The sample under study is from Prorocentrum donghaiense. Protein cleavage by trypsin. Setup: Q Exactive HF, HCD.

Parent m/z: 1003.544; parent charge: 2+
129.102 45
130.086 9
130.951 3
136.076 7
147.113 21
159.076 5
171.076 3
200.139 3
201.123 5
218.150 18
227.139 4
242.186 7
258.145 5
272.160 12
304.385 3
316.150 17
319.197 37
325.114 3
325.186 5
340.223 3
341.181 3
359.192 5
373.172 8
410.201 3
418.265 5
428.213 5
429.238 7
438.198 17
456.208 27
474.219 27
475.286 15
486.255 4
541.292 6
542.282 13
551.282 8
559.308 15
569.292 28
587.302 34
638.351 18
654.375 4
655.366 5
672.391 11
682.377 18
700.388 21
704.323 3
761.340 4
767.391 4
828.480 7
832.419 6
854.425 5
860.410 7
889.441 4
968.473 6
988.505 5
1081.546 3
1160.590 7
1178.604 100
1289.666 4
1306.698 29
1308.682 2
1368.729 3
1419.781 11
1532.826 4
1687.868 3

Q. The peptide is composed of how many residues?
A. 19 residues.

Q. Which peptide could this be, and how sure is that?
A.
1. TGLSDLLKPLNSEYGVTAK | 99%

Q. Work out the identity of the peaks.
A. y11 = 1178.604, y1-H2O = 129.102, y3 = 319.197, b6 = 587.302, y12 = 1306.698, b6-H2O = 569.292, b5 = 474.219, b5-H2O = 456.208, y1 = 147.113, b7 = 700.388, b7-H2O = 682.377, y6 = 638.351, y2 = 218.150, int LSD = 316.150, a6 = 559.308, y5 = 475.286, b3 = 272.160, y13 = 1419.781, a7 = 672.391, y1-NH3 = 130.086, int GLSD = 373.172, int LK = 242.186, imm(Y) = 136.076, b8 = 828.480, y11-H2O = 1160.590, y9 = 968.473, b4 = 359.192, y8 = 854.425, int PLN = 325.186, b2 = 159.076, y4 = 418.265, int GLS = 258.145, y2-NH3 = 201.123, y12-NH3 = 1289.666, y7 = 767.391, y2-H2O = 200.139, int PLNSEY = 704.323, y10 = 1081.546, b4-H2O = 341.181, b13 = 1368.729

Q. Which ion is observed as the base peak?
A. m/z 1178.604 is assigned as y11, that is, the last 11 residues (PLNSEYGVTAK), charge 1+.

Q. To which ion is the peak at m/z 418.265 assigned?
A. The signal at m/z 418.265 is annotated y4: the last 4 residues (VTAK), charge 1+.

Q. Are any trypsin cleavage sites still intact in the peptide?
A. Missed cleavages: none.